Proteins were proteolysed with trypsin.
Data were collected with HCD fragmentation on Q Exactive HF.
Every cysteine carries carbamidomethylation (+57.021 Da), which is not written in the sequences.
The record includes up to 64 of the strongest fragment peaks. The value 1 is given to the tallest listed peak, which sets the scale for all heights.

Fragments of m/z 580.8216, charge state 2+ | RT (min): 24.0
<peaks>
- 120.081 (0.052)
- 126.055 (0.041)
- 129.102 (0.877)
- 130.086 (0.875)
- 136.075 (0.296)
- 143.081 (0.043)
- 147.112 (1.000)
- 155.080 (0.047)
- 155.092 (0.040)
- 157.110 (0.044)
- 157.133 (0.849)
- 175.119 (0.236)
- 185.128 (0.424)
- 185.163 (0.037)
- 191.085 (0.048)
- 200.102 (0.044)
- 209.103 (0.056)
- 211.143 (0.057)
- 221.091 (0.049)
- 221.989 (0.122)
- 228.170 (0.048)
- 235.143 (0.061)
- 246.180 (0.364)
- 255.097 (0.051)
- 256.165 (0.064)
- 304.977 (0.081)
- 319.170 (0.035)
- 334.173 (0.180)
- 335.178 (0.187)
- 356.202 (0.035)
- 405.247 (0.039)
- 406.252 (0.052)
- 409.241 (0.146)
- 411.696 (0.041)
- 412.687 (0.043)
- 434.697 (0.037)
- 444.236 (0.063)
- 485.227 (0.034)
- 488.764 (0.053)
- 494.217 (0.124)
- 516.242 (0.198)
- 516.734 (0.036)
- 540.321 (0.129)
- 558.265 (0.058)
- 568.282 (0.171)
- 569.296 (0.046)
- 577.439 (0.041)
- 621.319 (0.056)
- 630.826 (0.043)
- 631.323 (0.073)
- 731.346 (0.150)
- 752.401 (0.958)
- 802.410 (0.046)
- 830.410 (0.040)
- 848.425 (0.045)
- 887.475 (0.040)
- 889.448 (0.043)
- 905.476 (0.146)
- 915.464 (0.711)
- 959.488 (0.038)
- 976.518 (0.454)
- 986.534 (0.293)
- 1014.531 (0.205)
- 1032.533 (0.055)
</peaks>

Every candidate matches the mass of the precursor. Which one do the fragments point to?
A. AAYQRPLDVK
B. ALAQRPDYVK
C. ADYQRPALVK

Answer B: ALAQRPDYVK. For the b and y ions, the match counts are 5 for A, 13 for B and 5 for C.

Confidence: confident
Peak assignments: {"y1 +K": 147.11, "y2 +V": 246.18, "y3 +Y": 409.24, "y5 +PD": 621.32, "y7 +QR": 905.48, "y8 +A": 976.52, "y8(2+)": 488.76, "b2 +AL": 185.13, "b3 +A": 256.17, "b5 +QR": 540.32, "b7 +PD": 752.40, "b8 +Y": 915.46, "b9 +V": 1014.53, "y1-H2O": 129.10, "y1-NH3": 130.09, "y7-H2O": 887.48, "y7-H2O(2+)": 444.24, "y8-NH3": 959.49, "a2": 157.13, "a3": 228.17, "a9": 986.53, "internal-AQ": 200.10, "internal-AQR": 356.20, "Imm-Y": 136.08}